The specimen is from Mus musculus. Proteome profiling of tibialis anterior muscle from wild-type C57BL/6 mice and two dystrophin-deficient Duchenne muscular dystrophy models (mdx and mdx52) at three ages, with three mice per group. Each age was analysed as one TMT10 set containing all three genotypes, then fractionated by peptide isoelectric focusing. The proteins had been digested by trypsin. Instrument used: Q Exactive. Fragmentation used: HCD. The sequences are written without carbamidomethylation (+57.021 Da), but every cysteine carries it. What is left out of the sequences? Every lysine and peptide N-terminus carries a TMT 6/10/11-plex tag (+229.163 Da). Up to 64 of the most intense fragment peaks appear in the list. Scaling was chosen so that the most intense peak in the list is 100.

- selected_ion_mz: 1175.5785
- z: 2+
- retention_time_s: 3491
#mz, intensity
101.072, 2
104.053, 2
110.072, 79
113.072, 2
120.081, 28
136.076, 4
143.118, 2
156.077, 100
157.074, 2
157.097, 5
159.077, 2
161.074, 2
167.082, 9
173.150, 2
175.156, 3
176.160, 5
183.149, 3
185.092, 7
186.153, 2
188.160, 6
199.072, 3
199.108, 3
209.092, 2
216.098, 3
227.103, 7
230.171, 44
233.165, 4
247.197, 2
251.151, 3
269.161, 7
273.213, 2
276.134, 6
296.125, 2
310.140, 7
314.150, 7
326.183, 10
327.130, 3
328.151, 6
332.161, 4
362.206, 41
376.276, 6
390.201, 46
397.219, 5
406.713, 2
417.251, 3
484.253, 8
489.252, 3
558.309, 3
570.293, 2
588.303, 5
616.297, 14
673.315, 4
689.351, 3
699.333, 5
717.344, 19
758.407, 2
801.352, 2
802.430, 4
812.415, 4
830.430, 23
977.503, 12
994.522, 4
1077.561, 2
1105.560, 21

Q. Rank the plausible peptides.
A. CPETLFQPSFIGMESAGIH
ID confidence: 99%

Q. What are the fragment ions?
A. imm Q = 101.072, imm M = 104.053, imm H = 110.072, imm F = 120.081, y1 = 156.077, internal-PS-CO = 157.097, internal-SA = 159.077, internal-PS-H2O = 167.082, internal-PS = 185.092, internal-PE-CO = 199.108, internal-PE-H2O = 209.092, internal-SAG = 216.098, internal-PE = 227.103, intact tag = 230.171, y2-H2O = 251.151, y2 = 269.161, internal-FQ = 276.134, internal-PET-H2O = 310.140, internal-PSF-H2O = 314.150, y3 = 326.183, internal-PET = 328.151, internal-PSF = 332.161, a1 = 362.206, b1 = 390.201, y4 = 397.219, y5 = 484.253, a3 = 588.303, b3 = 616.297, a4 = 689.351, b4-H2O = 699.333, b4 = 717.344, y8 = 801.352, a5 = 802.430, b5-H2O = 812.415, b5 = 830.430, b6 = 977.503, a7 = 1077.561, b7 = 1105.560

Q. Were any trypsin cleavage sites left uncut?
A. Missed cleavages: none.

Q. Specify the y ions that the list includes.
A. y1, y2, y3, y4, y5 and y8.

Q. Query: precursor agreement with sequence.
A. The error is +3.8 ppm relative to the theoretical m/z of 1175.5741.

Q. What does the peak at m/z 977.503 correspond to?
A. Ion: b6. m/z: 977.503. Corresponds to the first 6 residues (CPETLF), charge 1+.